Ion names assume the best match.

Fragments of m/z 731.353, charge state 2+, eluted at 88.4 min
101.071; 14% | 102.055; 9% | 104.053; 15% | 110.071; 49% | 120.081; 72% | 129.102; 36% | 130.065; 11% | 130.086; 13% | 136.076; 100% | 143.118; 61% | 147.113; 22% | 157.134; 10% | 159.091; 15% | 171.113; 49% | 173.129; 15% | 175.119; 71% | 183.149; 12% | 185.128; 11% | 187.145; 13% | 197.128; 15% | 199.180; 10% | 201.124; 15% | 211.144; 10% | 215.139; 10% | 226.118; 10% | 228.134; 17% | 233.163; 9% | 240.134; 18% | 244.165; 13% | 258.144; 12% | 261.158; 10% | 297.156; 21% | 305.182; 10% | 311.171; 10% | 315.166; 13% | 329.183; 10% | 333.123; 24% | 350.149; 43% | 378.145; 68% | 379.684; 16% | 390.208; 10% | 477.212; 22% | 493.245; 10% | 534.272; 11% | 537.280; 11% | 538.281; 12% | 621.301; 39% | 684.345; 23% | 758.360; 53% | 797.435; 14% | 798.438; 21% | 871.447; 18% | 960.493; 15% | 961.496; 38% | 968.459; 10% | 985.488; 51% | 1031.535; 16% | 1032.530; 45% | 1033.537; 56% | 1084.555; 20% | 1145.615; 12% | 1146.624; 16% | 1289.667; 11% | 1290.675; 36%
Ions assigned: y1 (175.119), y4 (534.272), y5 (621.301), y6 (758.360), y6++ (379.684), y7 (871.447), y8 (985.488), y8++ (493.245), y9 (1084.555), b2 (378.145), b3 (477.212), y8-NH3 (968.459), a2 (350.149), imm. M (104.053), imm. H (110.071), imm. Y (136.076), imm. W (159.091)
ID: [Formyl]-WYVNLHSLMDR
Probability correct: 90%
Molecular formula: C66H96N18O18S | Theoretical neutral mass: 1460.6871 Da | Bond coverage: 7 of 10 | Protein match: Endonuclease domain-containing 1 protein (ENDOD1, O94919) | Organism: Homo sapiens | Residues the ladder does not order: W1-Y2, L8-D10

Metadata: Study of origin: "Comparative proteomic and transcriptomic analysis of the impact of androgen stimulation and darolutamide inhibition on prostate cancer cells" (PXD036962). Sample origin: Homo sapiens. The sample: strain: VCaP; material: prostate cancer cell line. Cleaved with trypsin. Data were collected with HCD fragmentation on Q Exactive Plus.